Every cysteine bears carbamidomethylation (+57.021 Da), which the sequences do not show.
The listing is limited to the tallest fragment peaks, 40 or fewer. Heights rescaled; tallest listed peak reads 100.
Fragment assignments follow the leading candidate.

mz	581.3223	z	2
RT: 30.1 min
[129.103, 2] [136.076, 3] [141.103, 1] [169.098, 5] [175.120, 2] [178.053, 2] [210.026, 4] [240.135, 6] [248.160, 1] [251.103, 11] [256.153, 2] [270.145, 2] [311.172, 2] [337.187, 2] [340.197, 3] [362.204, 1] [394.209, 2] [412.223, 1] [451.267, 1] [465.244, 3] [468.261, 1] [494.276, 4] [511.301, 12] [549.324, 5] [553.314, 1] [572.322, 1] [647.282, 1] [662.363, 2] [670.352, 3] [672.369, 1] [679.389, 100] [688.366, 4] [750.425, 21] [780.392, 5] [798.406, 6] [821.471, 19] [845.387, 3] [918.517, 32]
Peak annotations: 175.12 -> y1 +R, 511.30 -> y5, 679.39 -> y7 +PA, 340.20 -> y7²⁺, 750.43 -> y8 +A, 821.47 -> y9 +A, 918.52 -> y10 +P, 412.22 -> b5, 494.28 -> y5-NH3, 662.36 -> y7-NH3, 394.21 -> b5-H2O, 465.24 -> b6-H2O, 572.32 -> precursor-H2O²⁺, 141.10 -> int. PA-CO, 169.10 -> int. PA, 240.14 -> int. PAA, 270.15 -> int. ATP, 311.17 -> int. AAPA, 337.19 -> int. PAAP
Best candidate: AATPAAPAPPAAR [99%]
Chemical formula: C51H84N16O15 | Precursor mass error: -0.1 ppm | Intensity explained: 79% | Bond coverage: 6 of 12 | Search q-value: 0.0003 | Source protein: PPM-type phosphatase domain-containing protein (CHLRE_04g212300v5, A0A2K3DTX8) | Protein positions: 202-214 | Observed mass: 1160.630 Da | Order taken from the database: A1-T3, P7-A8, P9-A12

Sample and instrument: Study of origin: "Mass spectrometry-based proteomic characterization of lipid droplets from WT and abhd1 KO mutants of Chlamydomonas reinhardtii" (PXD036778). This one is from Chlamydomonas reinhardtii. The digesting enzyme was trypsin. The instrument was Q Exactive HF.